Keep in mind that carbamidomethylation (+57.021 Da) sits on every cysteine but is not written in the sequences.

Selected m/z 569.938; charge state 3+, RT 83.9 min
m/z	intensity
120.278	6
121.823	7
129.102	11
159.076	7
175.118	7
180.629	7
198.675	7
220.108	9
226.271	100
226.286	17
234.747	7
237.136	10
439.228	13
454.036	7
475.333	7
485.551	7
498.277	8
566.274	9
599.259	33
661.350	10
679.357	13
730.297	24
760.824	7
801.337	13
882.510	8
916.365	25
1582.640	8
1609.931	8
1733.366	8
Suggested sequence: VHPMTLLDAMCTYR [99%]
Modifications: only the fixed ones | Monoisotopic mass: 1706.7943 Da | Explained intensity: 39% | Cleavages seen: 9 of 13 | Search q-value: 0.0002 | Precursor neutral mass: 1706.792 Da | Order not fixed by the main ion series: V1-H2, P3-T5, T12-Y13
Fragment annotation:
y4: 599.259
y7: 916.365
y5: 730.297
y6: 801.337
b6: 679.357
y3: 439.228
b2: 237.136
b6-H2O: 661.350
b5: 566.274
y1: 175.118

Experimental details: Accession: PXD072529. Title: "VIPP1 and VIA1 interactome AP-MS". The study's record names Synechocystis sp. PCC 6803 and Chlamydomonas reinhardtii. Experimental condition: extract: co-immunoprecipitation eluate, in-gel trypsin digest. Enzymatic digestion was performed using trypsin. How were the ions fragmented? By HCD.